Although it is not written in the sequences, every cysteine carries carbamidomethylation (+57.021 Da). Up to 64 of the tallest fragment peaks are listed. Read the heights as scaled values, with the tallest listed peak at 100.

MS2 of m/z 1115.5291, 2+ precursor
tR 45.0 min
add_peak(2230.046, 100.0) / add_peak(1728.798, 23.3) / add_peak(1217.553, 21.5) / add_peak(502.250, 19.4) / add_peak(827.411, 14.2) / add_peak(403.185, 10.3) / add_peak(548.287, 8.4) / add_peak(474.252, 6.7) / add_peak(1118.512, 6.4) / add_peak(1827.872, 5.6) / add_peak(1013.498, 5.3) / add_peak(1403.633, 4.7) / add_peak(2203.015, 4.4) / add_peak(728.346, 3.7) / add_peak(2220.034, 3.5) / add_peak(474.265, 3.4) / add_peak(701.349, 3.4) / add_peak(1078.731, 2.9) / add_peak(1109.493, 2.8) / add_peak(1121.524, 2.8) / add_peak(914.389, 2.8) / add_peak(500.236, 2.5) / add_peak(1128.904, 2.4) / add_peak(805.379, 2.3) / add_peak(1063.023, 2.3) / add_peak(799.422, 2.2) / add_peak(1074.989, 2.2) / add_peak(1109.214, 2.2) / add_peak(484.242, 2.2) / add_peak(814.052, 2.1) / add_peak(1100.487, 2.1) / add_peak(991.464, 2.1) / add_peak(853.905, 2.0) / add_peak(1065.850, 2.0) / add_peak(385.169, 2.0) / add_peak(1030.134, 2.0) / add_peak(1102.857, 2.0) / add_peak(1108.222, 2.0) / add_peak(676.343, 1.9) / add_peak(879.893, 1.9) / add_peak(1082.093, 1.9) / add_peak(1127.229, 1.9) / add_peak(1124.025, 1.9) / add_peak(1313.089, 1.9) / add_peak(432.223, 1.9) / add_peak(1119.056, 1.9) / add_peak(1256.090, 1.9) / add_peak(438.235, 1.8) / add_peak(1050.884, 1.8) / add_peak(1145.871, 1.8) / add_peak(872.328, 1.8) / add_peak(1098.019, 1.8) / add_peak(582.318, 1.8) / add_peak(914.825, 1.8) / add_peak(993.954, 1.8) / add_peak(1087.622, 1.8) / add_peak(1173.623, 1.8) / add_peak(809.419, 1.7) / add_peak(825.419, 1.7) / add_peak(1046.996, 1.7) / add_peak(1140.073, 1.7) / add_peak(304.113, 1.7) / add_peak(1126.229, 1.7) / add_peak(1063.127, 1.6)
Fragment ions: 304.113 (int STD), 385.169 (b4-H2O), 403.185 (b4), 474.252 (a5), 484.242 (b5-H2O), 502.250 (b5), 548.287 (y4), 676.343 (y5), 799.422 (a8), 805.379 (y6), 809.419 (b8-H2O), 827.411 (b8), 991.464 (y7), 1013.498 (b9), 1217.553 (y9), 1403.633 (y10), 1728.798 (y13), 1827.872 (y14), 2230.046 (parent)
Assignment: VSTDVPDIWPEWEQPEFR [90%]
Chemical formula: C103H144N24O32
Calculated monoisotopic mass: 2229.0378 Da
Bond coverage: 8 of 17
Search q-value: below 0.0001
Protein match: Enoyl-CoA hydratase (CCNA_00996, A0A0H3C8D1)
Position in protein: 277-294
Protein's organism: Caulobacter vibrioides
Precursor neutral mass: 2229.044 Da

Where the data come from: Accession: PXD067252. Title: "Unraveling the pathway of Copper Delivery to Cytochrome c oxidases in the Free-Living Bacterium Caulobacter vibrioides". Source species: Caulobacter vibrioides NA1000. Recorded for this sample: strain: NA1000; material: whole cells. The digest was prepared with trypsin. Instrument | timsTOF Pro.